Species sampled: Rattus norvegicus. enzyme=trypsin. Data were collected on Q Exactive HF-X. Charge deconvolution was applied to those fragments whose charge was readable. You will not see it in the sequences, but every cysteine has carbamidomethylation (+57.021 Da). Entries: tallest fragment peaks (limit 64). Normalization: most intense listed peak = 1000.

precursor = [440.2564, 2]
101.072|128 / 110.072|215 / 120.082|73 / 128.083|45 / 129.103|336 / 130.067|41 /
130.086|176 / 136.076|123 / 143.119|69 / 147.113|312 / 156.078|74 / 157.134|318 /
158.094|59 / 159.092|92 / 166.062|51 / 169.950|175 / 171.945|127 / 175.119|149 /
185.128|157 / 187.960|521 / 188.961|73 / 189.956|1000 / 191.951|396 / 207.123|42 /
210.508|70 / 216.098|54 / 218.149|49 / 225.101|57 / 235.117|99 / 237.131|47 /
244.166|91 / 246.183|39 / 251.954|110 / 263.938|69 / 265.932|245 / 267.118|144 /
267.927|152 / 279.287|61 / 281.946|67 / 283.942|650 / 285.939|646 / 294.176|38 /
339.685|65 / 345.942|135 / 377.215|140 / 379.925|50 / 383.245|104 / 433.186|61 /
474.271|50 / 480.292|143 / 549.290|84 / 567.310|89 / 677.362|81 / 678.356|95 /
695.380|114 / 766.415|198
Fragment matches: y1 +K (147.113) | y2 +V (246.183) | y3 +H (383.245) | y4 +P (480.292) | y6 +QS (695.380) | y7 +A (766.415) | b2 +LA (185.128) | y1-H2O (129.103) | y1-NH3 (130.086) | y6-H2O (677.362) | y6-NH3 (678.356) | y6-NH3++ (339.685) | a2 (157.134) | immonium Q (101.072) | immonium H (110.072)
Best match: LAQSPHVK
Estimated probability: 99%
Formula: C39H66N12O11
Calculated mass: 878.4974 Da
Share of listed intensity explained: 28%
Cleavages seen: 6 of 7
Protein match: Trifunctional purine biosynthetic protein adenosine-3 (Gart, A6JLG8)
Position in protein: 21-28
Measured neutral mass: 878.498 Da
Stretches of unproven order: Q3-S4